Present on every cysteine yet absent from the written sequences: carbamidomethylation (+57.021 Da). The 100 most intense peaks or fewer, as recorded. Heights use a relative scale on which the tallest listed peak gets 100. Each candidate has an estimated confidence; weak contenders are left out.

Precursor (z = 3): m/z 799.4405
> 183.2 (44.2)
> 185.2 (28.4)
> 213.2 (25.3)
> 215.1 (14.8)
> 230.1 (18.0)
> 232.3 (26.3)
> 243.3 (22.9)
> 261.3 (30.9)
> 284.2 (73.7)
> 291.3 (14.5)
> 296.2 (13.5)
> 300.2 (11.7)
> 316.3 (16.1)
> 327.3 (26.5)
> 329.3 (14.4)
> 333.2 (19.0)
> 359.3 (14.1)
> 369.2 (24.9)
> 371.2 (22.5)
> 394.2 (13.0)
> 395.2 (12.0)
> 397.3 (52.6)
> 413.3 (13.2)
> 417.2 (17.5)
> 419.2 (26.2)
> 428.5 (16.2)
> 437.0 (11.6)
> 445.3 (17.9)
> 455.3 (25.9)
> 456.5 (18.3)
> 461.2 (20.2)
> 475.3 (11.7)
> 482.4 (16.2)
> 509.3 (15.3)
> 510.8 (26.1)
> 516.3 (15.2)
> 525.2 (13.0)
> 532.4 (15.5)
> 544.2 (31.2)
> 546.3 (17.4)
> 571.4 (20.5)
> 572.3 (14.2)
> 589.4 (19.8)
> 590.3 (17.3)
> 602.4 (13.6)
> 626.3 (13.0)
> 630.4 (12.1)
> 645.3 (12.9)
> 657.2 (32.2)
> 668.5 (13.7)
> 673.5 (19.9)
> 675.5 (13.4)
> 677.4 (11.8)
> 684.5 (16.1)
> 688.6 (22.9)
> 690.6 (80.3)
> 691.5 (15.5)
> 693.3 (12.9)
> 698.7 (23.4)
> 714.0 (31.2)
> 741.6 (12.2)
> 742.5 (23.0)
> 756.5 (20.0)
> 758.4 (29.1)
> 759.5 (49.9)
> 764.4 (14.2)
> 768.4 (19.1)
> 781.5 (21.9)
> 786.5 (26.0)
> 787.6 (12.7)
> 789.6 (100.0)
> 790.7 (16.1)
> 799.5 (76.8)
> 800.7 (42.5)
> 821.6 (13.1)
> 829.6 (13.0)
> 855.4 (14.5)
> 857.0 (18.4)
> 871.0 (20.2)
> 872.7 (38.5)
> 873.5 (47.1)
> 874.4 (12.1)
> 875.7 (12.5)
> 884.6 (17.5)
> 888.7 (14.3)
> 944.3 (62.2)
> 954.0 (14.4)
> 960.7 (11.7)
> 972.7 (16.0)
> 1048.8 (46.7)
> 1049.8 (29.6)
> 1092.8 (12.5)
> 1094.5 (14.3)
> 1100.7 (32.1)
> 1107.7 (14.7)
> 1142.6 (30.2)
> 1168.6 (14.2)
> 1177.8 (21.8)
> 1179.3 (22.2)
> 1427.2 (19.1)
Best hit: LPDAIFVVDPTKEVIAVQEANK (near certain)
Mods: none
Chemical formula: C109H178N26O34
Calculated monoisotopic mass: 2395.2999 Da
Protein's organism: Deinococcus radiodurans
Residues whose order the peaks leave open: L1-A4, F6-V7, V8-K12, E13-V14, E19-A20, N21-K22
Interpreted peaks:
* 183.2 = a2
* 243.3 = y2-H2O
* 261.3 = y2
* 397.3 = b4
* 437.0 = y8++
* 461.2 = y4
* 482.4 = a5
* 571.4 = y5-H2O
* 589.4 = y5
* 688.6 = y6
* 742.5 = y7-NH3
* 756.5 = b7
* 759.5 = y7
* 872.7 = y8
* 944.3 = y17++
* 1100.7 = y10

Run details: The sample material stems from Deinococcus radiodurans R1 = ATCC 13939 = DSM 20539. The sample: strain: R1 (ATCC 13939); material: whole-cell lysate; genotype: wild type; treatment: 8-oxoG-modified RNA bait; medium: TGY; time: harvested at OD600 0.8; extract: RNA affinity pull-down eluate. The proteins were cleaved with trypsin. The fragments were produced by HCD. Expect fragment mass errors of up to 0.5 m/z.